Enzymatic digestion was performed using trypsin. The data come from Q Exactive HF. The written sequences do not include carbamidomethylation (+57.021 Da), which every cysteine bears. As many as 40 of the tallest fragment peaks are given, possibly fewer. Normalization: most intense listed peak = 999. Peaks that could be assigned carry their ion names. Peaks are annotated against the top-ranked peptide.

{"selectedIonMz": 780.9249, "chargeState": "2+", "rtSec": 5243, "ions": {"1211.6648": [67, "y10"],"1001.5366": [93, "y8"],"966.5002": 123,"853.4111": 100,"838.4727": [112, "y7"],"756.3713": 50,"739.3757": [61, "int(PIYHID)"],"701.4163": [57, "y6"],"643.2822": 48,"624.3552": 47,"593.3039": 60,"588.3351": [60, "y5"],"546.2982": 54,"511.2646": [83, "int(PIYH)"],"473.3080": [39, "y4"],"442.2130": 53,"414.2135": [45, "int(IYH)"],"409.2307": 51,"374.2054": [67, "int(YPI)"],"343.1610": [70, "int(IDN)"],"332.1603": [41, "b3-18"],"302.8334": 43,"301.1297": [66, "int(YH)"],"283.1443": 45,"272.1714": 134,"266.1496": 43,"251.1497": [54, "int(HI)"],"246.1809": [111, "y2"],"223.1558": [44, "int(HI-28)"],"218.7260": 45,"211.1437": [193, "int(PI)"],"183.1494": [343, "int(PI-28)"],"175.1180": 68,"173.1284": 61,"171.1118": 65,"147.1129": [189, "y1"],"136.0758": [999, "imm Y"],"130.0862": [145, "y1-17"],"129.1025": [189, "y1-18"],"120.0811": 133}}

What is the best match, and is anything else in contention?
VSYPIYHIDNIVK
Est. probability: 99%

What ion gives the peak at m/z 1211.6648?
That peak, m/z 1211.6648, is y10: the last 10 residues (PIYHIDNIVK), charge 1+.

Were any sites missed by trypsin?
Zero.

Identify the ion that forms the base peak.
That's imm Y at m/z 136.0758, in other words the immonium ion of tyrosine.

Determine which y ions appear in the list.
y1, y2, y4, y5, y6, y7, y8 and y10.